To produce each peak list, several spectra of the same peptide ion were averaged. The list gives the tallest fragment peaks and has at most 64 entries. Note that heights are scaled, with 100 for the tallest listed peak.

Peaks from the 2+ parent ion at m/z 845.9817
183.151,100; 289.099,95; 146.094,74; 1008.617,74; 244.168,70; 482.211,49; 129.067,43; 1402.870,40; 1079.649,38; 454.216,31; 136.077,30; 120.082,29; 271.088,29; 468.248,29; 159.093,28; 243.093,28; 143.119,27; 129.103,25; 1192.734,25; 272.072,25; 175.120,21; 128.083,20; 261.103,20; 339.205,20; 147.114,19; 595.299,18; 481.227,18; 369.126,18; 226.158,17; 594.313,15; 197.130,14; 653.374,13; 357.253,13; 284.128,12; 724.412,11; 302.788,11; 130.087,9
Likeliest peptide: QC(cam)PILAPQLEALLPK 0.99
Calculated mass: 1689.9488 Da; Intensity explained: 57%; From protein: 23S rRNA (uracil(1939)-C(5))-methyltransferase RlmD (rlmD, P55135); Organism: Escherichia coli; Residues the ladder does not order: Q1-C2, P3-I4, P7-L12
Annotation: 147.114: y1 | 244.168: y2 | 357.253: y3 | 1008.617: y9 | 1079.649: y10 | 1192.734: y11 | 1402.870: y13 | 289.099: b2 | 129.103: y1-H2O | 130.087: y1-NH3 | 226.158: y2-H2O | 271.088: b2-H2O | 272.072: b2-NH3 | 369.126: b3-NH3 | 481.227: b4-H2O | 482.211: b4-NH3 | 594.313: b5-H2O | 595.299: b5-NH3 | 261.103: a2 | 339.205: int. PQL | 468.248: int. PQLE

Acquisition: The sample derives from Escherichia coli. Dissociation method: HCD.